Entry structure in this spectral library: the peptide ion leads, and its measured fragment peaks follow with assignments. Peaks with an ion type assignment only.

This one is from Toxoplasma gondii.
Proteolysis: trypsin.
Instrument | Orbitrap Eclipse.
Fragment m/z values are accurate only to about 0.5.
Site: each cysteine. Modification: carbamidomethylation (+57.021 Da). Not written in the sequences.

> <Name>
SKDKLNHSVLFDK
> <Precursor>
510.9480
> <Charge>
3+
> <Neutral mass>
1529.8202
m/z 110.1 (I 7) = immonium H
m/z 120.1 (I 12) = immonium F
m/z 129.1 (I 100) = y(1)-H2O
m/z 147.1 (I 27) = y(1)
m/z 198.1 (I 5) = b(2)-H2O
m/z 199.2 (I 5) = b(2)-NH3
m/z 216.2 (I 15) = b(2)
m/z 244.1 (I 8) = y(2)-H2O
m/z 262.1 (I 16) = y(2)
m/z 331.2 (I 4) = b(3)
m/z 409.3 (I 14) = y(3)
m/z 410.3 (I 5) = y(3) isotope
m/z 412.3 (I 11) = b(7) 2+
m/z 423.4 (I 10) = y(7) 2+
m/z 456.0 (I 12) = b(8) 2+
m/z 480.4 (I 5) = y(8) 2+
m/z 482.3 (I 12) = y(12) 3+
m/z 496.5 (I 10) = b(9)-H2O 2+
m/z 522.4 (I 14) = y(4)
m/z 523.4 (I 5) = y(4) isotope
m/z 562.0 (I 11) = b(10) 2+
m/z 572.4 (I 3) = b(5)
m/z 601.2 (I 18) = y(10) 2+
m/z 621.5 (I 14) = y(5)
m/z 622.4 (I 6) = y(5) isotope
m/z 658.6 (I 48) = y(11) 2+
m/z 686.4 (I 3) = b(6)
m/z 708.5 (I 21) = y(6)
m/z 709.5 (I 10) = y(6) isotope
m/z 845.6 (I 7) = y(7)
m/z 846.6 (I 4) = y(7) isotope
m/z 959.6 (I 6) = y(8)
m/z 1072.7 (I 4) = y(9)
END
Confidence: secure